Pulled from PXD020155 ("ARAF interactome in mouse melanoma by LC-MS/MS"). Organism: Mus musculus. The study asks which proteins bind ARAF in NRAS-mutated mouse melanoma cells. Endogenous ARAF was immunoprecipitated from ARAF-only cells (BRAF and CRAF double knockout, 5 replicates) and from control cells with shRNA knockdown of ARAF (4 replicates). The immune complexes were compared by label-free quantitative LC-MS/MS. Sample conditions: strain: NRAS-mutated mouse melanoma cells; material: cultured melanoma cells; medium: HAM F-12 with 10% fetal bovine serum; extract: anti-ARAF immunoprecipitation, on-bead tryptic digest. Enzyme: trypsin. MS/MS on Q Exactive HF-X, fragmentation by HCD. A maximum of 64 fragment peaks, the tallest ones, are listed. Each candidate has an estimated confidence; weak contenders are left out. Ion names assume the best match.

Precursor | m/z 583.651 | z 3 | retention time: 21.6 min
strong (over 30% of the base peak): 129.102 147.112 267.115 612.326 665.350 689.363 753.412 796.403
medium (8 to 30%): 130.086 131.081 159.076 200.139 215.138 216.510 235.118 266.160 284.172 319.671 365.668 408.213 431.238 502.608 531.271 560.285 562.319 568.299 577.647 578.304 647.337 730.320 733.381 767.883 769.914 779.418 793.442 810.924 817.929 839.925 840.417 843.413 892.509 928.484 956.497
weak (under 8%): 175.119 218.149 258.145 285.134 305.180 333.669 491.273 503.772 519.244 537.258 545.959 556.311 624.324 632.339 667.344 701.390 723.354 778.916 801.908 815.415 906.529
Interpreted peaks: {"129.102": "y1-H2O", "130.086": "y1-NH3", "147.112": "y1", "266.160": "y2-H2O", "284.172": "y2", "365.668": "b7^2+", "431.238": "y3", "519.244": "int PHFH", "562.319": "parent-CH4SO^3+", "568.299": "y4", "577.647": "parent-H2O^3+", "665.350": "y5", "730.320": "b7", "733.381": "b13^2+", "779.418": "b8-CH4SO", "793.442": "y6", "801.908": "b14^2+", "815.415": "a8", "843.413": "b8", "906.529": "y7", "956.497": "b9"}
Peptide: APSRNGM[Oxidation]ILKPHFHK [99%]
Modifications: oxidation on M7; Formula: C78H125N25O19S; Calculated monoisotopic mass: 1747.9304 Da; Matched intensity: 41%; Bonds covered: 8 of 14; Protein's organism: Mus musculus; Precursor neutral mass: 1747.931 Da